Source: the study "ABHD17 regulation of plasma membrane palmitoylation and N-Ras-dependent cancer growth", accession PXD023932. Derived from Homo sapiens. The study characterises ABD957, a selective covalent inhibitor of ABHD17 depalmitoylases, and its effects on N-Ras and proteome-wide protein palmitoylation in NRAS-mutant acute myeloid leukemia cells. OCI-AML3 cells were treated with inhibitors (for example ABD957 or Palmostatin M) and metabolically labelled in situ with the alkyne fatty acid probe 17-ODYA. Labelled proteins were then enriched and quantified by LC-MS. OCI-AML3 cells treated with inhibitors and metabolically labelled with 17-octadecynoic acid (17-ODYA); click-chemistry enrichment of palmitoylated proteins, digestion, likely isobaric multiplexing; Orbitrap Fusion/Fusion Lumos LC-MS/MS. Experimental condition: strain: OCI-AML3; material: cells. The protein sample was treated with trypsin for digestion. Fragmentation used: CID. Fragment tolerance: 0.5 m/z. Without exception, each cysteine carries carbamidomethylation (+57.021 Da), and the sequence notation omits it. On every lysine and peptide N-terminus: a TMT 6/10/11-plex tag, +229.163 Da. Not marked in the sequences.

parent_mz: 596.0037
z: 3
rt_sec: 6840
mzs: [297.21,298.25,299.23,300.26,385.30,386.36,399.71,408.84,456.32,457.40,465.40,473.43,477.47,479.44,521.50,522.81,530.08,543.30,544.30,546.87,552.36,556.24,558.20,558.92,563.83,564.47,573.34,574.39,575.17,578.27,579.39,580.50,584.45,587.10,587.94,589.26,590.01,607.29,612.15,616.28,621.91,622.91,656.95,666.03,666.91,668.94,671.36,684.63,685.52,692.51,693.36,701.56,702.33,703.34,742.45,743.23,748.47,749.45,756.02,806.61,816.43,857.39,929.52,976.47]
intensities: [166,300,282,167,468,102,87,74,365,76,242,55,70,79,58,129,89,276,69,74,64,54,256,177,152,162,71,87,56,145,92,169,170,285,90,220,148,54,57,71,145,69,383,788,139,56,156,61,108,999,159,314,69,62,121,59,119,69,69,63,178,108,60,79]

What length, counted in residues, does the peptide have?
Residues: 15.

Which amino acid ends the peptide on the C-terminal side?
It is arginine (R).

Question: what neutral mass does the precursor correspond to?
Mass (neutral) 1784.989 Da, computed as (m/z − 1.00728) × 3.

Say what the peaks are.
y3 +PLR = 385.30; y4 +A = 456.32; y5 +S = 543.30; y6 +Q = 671.36; y7 +A = 742.45; y8 +D = 857.39; b4 = 616.28; b6 +SL = 816.43; b7 +L = 929.52; b7++ = 465.40; b8++ +D = 522.81; b9++ +A = 558.20; b11++ +QS = 666.03; b12++ +A = 701.56; b14++ +PL = 806.61; b11-H2O++ = 656.95; b12-H2O++ = 692.51; y3 isotope = 386.36; y4 isotope = 457.40; y5 isotope = 544.30

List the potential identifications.
1. ASDISLLDAQSAPLR (confidence 99%)

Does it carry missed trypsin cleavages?
It has none.